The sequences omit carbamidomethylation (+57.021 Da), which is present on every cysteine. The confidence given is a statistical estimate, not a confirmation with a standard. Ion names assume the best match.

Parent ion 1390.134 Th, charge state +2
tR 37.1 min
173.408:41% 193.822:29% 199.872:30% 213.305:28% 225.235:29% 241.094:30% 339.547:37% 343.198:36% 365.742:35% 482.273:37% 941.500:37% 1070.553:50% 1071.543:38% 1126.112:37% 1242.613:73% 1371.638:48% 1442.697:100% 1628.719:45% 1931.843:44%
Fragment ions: y14 at 1442.697 | y12 at 1242.613 | y10 at 1070.553 | y13 at 1371.638 | y16 at 1628.719 | y19 at 1931.843 | y9 at 941.500
ID: LENGLYASSTDADAEGDEGGYYLLGAK
Reliability: probable
Could also be: n/a
Modifications: none
Calculated monoisotopic mass: 2778.2508 Da
Intensity explained: 49%
Bonds covered: 7 of 26
From protein: Spermatogenesis-associated protein 20-like TRX domain-containing protein (FEAC_24480, A0A0D8FU97)
Location: 317-343
Neutral mass: 2778.253 Da
Order taken from the database: L1-S8, S9-D11, A12-D13, G16-D17, G19-K27

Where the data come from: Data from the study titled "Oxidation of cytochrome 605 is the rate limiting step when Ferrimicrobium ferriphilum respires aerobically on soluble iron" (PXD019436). In terms of species, the sample is from Ferrimicrobium acidiphilum DSM 19497. The enzyme used for digestion was trypsin. MS/MS on Orbitrap Fusion, fragmentation by HCD.